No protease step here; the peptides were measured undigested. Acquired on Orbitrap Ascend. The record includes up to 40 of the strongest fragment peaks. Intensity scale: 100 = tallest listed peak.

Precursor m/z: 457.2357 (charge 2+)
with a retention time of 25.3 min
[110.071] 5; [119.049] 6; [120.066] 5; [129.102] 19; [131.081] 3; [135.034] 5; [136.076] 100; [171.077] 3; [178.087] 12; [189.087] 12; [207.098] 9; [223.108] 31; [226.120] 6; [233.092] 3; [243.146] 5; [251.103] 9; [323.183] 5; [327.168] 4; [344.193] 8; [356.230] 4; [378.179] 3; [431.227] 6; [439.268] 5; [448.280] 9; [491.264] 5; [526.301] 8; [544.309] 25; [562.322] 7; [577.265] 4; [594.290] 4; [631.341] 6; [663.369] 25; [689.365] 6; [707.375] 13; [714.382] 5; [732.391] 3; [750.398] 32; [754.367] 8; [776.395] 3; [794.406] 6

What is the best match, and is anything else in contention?
YSTNKIST
ID confidence: near certain, 99%
Close rivals: none found

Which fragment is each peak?
120.07 y1, 136.08 imm(Y), 189.09 y2-H2O, 207.10 y2, 223.11 a2, 233.09 b2-H2O, 243.15 int. NK, 251.10 b2, 323.18 y6-H2O++, 344.19 int. TNK, 356.23 int. NKI, 431.23 int. STNK, 448.28 y4, 544.31 y5-H2O, 562.32 y5, 577.27 b5-NH3, 594.29 b5, 663.37 y6, 689.37 b6-H2O, 707.38 b6, 732.39 y7-H2O, 750.40 y7, 776.40 b7-H2O, 794.41 b7